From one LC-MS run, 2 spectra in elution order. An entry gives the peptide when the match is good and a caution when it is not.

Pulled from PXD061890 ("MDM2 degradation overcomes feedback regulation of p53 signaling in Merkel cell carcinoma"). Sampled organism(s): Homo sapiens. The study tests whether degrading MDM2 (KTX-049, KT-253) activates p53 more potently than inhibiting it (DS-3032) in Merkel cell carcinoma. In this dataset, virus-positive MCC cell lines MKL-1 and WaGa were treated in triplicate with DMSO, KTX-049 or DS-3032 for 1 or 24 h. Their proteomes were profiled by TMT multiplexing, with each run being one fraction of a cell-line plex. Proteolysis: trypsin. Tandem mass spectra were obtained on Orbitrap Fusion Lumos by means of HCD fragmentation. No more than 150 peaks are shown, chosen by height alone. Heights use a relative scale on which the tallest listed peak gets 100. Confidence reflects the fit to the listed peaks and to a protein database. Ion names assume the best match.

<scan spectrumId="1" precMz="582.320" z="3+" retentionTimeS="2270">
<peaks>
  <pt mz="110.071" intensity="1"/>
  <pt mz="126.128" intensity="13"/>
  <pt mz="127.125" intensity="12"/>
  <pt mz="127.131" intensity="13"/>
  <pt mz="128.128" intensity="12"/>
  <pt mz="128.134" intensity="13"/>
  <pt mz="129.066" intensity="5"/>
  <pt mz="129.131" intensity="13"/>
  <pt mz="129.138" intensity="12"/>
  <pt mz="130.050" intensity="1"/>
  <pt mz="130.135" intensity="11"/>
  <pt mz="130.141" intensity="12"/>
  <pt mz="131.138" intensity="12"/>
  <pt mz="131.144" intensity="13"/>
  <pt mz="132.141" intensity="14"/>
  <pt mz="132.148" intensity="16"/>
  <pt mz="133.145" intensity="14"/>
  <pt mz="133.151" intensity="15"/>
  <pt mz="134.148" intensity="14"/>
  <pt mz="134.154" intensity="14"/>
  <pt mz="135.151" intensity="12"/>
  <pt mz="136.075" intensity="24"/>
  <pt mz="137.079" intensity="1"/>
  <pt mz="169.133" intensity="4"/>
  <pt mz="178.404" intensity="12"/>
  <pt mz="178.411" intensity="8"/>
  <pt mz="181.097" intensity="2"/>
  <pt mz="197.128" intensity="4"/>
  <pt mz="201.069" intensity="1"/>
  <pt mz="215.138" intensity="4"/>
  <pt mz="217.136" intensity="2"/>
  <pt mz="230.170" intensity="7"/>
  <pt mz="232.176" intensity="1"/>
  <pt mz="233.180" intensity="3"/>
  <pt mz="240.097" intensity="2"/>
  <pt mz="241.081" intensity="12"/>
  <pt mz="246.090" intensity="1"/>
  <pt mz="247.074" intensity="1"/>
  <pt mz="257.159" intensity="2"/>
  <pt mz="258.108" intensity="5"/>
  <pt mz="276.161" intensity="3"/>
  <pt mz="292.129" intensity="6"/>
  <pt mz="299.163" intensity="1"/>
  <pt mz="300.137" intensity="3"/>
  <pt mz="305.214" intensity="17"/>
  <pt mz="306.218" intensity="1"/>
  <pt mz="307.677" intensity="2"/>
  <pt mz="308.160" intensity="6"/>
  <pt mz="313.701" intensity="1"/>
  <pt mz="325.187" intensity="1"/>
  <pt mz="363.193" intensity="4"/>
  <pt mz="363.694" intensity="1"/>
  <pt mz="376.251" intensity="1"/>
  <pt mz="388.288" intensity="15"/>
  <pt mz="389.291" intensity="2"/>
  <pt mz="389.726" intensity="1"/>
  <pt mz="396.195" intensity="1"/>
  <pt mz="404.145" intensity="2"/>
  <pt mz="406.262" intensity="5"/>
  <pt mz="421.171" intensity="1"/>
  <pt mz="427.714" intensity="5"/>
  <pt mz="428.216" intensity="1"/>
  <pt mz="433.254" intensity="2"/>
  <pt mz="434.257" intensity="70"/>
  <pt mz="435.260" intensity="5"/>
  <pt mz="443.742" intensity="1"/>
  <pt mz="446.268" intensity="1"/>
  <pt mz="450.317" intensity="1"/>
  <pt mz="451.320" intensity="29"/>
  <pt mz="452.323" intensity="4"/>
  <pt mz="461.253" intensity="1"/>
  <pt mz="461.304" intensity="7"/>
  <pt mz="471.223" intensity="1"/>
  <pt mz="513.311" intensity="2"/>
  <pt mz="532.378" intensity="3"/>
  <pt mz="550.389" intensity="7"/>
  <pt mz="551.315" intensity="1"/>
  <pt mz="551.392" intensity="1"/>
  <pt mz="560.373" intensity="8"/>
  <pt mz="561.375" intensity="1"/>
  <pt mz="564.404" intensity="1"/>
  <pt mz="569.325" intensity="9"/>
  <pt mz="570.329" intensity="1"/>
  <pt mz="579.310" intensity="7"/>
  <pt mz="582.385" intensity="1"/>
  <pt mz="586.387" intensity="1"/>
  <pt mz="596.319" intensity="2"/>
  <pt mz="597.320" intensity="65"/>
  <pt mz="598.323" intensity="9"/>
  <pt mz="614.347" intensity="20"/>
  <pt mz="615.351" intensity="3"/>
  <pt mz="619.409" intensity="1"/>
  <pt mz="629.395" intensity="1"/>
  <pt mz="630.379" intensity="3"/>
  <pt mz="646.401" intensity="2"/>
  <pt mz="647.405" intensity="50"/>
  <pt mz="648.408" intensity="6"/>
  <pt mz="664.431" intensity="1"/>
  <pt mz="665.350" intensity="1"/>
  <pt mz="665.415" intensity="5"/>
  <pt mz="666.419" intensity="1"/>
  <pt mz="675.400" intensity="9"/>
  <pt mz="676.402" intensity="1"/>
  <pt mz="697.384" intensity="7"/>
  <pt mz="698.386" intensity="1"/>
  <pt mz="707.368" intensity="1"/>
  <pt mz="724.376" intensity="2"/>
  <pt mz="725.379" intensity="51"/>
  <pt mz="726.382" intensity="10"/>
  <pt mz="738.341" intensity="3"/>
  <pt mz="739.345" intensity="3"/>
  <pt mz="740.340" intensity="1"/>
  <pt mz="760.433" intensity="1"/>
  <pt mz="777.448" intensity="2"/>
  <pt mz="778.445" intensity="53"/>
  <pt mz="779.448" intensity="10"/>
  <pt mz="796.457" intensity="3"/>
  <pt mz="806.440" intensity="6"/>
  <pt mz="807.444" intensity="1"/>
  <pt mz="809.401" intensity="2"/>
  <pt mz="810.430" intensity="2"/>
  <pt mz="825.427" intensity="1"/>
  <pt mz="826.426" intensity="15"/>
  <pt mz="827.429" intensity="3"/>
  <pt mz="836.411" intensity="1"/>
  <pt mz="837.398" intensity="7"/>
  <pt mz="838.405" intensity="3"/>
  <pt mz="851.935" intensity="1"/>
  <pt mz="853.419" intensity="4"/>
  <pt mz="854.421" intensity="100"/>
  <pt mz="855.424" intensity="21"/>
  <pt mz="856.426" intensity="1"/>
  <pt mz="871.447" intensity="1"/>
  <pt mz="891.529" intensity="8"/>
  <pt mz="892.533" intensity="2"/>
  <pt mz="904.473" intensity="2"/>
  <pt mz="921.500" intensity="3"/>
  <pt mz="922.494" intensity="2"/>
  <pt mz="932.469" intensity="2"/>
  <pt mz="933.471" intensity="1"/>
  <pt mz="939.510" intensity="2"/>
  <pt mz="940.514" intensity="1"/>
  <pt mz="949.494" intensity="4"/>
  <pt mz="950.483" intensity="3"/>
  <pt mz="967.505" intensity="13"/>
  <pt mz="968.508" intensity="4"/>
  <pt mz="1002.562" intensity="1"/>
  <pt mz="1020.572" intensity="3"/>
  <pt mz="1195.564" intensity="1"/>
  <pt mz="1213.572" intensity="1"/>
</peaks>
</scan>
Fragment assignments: {"451.320": "y1", "550.389": "y2", "647.405": "y3", "778.445": "y4", "389.726": "y4++", "891.529": "y5", "446.268": "y5++", "1020.572": "y6", "434.257": "b1", "597.320": "b2", "725.379": "b3", "854.421": "b4", "967.505": "b5", "1195.564": "b7", "532.378": "y2-H2O", "629.395": "y3-H2O", "630.379": "y3-NH3", "760.433": "y4-H2O", "1002.562": "y6-H2O", "579.310": "b2-H2O", "707.368": "b3-H2O", "836.411": "b4-H2O", "837.398": "b4-NH3", "949.494": "b5-H2O", "950.483": "b5-NH3", "406.262": "a1", "569.325": "a2", "697.384": "a3", "826.426": "a4", "939.510": "a5", "240.097": "int(QE-H2O)", "258.108": "int(QE)", "292.129": "int(YQ)", "421.171": "int(YQE)", "136.075": "imm Y", "305.214": "cleaved tag", "126.128": "tag reporter", "127.125": "tag reporter", "127.131": "tag reporter", "128.128": "tag reporter", "128.134": "tag reporter", "129.131": "tag reporter", "129.138": "tag reporter", "130.135": "tag reporter", "130.141": "tag reporter", "131.138": "tag reporter", "131.144": "tag reporter", "132.141": "tag reporter", "132.148": "tag reporter", "133.145": "tag reporter", "133.151": "tag reporter", "134.148": "tag reporter", "134.154": "tag reporter", "135.151": "tag reporter", "137.079": "imm Y 13C", "306.218": "cleaved tag 13C", "435.260": "b1 13C", "452.323": "y1 13C", "551.392": "y2 13C", "570.329": "a2 13C", "598.323": "b2 13C", "648.408": "y3 13C", "698.386": "a3 13C", "726.382": "b3 13C", "779.448": "y4 13C", "827.429": "a4 13C", "838.405": "b4-NH3 13C", "855.424": "b4 13C", "856.426": "b4 13C2", "892.533": "y5 13C", "940.514": "a5 13C", "968.508": "b5 13C"}
Interpretation: [+304.2071]-EYQELMN[-17.0265]VK[+304.2071]
Estimated confidence: 75%
Lower-ranked matches: anything else (25%)

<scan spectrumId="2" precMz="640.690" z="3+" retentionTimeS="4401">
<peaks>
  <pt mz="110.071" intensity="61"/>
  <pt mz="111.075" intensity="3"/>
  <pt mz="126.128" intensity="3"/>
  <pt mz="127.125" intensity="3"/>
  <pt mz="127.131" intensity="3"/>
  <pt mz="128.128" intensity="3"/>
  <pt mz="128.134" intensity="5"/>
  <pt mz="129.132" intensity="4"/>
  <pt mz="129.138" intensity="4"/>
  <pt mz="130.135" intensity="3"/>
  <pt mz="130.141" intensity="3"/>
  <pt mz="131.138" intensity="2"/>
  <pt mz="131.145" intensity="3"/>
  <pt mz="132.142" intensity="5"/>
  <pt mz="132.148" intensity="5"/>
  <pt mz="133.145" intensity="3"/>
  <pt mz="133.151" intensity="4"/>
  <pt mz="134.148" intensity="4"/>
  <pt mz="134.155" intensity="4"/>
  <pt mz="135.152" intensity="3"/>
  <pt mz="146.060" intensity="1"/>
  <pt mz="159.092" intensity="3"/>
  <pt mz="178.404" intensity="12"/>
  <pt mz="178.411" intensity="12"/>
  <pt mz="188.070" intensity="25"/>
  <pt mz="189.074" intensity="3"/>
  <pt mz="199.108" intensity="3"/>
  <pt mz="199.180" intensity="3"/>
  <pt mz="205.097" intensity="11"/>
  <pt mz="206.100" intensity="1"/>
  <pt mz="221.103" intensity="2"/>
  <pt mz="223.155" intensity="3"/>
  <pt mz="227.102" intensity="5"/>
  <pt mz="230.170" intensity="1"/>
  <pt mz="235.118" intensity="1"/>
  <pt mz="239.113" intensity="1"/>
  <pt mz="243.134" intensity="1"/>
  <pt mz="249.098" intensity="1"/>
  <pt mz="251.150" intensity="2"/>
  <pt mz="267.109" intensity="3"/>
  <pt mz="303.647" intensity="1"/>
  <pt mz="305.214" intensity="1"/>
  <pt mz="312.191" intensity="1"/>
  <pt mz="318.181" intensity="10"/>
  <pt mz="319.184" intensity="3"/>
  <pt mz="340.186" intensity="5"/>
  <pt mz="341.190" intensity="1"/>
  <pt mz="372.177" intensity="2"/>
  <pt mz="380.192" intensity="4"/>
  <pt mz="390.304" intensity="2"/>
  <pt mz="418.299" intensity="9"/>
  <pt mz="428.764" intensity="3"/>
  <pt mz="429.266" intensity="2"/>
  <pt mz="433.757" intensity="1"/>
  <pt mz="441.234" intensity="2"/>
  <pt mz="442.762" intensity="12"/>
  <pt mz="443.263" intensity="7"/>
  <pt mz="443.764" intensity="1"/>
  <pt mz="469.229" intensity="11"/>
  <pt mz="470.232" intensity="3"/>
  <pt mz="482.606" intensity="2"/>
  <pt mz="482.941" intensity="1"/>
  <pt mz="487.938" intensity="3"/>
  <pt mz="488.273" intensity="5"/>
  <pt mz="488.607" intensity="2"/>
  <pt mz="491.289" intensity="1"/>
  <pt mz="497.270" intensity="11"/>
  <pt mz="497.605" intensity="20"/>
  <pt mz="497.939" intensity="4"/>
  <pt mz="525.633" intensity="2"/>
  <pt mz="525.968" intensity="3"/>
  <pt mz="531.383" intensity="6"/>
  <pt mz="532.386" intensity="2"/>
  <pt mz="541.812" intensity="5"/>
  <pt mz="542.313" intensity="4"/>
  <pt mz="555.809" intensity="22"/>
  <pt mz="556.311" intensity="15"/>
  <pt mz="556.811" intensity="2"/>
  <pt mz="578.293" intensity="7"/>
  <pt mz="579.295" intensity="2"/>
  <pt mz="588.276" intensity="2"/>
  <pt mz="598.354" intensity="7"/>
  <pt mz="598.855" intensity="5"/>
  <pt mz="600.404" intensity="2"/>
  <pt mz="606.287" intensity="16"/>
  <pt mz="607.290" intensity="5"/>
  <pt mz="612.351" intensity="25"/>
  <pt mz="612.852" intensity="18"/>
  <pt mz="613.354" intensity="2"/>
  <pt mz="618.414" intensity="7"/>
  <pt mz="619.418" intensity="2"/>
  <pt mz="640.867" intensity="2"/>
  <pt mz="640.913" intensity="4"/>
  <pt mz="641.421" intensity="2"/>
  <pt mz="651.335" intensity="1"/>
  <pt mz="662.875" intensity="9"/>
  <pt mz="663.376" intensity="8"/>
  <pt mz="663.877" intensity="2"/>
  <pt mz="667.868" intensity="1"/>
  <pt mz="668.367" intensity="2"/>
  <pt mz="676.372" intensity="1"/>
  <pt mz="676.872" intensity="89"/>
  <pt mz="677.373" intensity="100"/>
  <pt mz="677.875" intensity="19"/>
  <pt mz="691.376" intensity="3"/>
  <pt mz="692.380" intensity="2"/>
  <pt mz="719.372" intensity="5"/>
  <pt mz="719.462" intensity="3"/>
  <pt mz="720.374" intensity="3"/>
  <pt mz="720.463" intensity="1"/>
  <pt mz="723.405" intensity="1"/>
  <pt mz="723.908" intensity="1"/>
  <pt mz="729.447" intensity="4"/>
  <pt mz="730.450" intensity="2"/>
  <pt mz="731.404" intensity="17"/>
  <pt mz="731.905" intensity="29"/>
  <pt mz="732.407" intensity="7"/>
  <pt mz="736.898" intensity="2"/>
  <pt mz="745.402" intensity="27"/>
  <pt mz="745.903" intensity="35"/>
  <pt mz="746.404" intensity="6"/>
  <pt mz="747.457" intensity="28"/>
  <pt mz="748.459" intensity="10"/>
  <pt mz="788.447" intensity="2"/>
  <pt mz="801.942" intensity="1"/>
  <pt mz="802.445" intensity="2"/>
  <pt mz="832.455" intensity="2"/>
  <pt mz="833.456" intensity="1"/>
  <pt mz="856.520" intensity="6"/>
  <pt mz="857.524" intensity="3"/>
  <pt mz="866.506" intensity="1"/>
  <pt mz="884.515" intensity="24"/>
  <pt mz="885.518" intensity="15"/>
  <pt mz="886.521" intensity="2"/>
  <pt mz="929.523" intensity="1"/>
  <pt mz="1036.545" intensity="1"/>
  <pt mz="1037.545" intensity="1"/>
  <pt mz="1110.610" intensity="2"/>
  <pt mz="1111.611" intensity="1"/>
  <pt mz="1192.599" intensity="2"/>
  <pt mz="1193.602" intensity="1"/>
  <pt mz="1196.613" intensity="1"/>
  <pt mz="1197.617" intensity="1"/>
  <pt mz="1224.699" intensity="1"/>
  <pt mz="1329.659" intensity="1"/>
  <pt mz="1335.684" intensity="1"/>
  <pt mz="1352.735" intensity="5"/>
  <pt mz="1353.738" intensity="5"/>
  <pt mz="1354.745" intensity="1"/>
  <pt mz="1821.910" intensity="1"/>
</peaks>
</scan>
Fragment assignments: {"205.097": "y1", "318.181": "y2", "1036.545": "y8", "418.299": "b1", "531.383": "b2", "618.414": "b3", "747.457": "b4", "884.515": "b5", "442.762": "b5++", "491.289": "b6++", "1110.610": "b7", "555.809": "b7++", "612.351": "b8++", "1352.735": "b9", "676.872": "b9++", "745.402": "b10++", "801.942": "b11++", "600.404": "b3-H2O", "729.447": "b4-H2O", "866.506": "b5-H2O", "433.757": "b5-H2O++", "667.868": "b9-H2O++", "390.304": "a1", "719.462": "a4", "856.520": "a5", "199.108": "int(PE-CO)", "223.155": "int(HI-CO)", "227.102": "int(PE)", "235.118": "int(HP)", "239.113": "int(EH-CO)", "243.134": "int(EL)", "249.098": "int(EH-H2O)", "251.150": "int(HI)", "267.109": "int(EH)", "340.186": "int(PEL)", "372.177": "int(ELE)", "380.192": "int(LEH)", "469.229": "int(PELE)", "606.287": "int(PELEH)", "719.372": "int(PELEHI)", "110.071": "imm H", "159.092": "imm W", "305.214": "cleaved tag", "126.128": "tag reporter", "127.125": "tag reporter", "127.131": "tag reporter", "128.128": "tag reporter", "128.134": "tag reporter", "129.132": "tag reporter", "129.138": "tag reporter", "130.135": "tag reporter", "130.141": "tag reporter", "131.138": "tag reporter", "131.145": "tag reporter", "132.142": "tag reporter", "132.148": "tag reporter", "133.145": "tag reporter", "133.151": "tag reporter", "134.148": "tag reporter", "134.155": "tag reporter", "135.152": "tag reporter", "111.075": "imm H 13C", "206.100": "y1 13C", "319.184": "y2 13C", "341.190": "int(PEL) 13C", "443.263": "b5++ 13C", "443.764": "b5++ 13C2", "470.232": "int(PELE) 13C", "532.386": "b2 13C", "556.311": "b7++ 13C", "556.811": "b7++ 13C2", "607.290": "int(PELEH) 13C", "612.852": "b8++ 13C", "613.354": "b8++ 13C2", "619.418": "b3 13C", "677.373": "b9++ 13C", "677.875": "b9++ 13C2", "720.374": "int(PELEHI) 13C", "720.463": "a4 13C", "730.450": "b4-H2O 13C", "745.903": "b10++ 13C", "746.404": "b10++ 13C2", "748.459": "b4 13C", "857.524": "a5 13C", "885.518": "b5 13C", "886.521": "b5 13C2", "1037.545": "y8 13C", "1111.611": "b7 13C", "1353.738": "b9 13C", "1354.745": "b9 13C2"}
Interpretation: [+304.2071]-LLSEHPELEHIIW
Estimated confidence: 99%
Lower-ranked matches: nothing close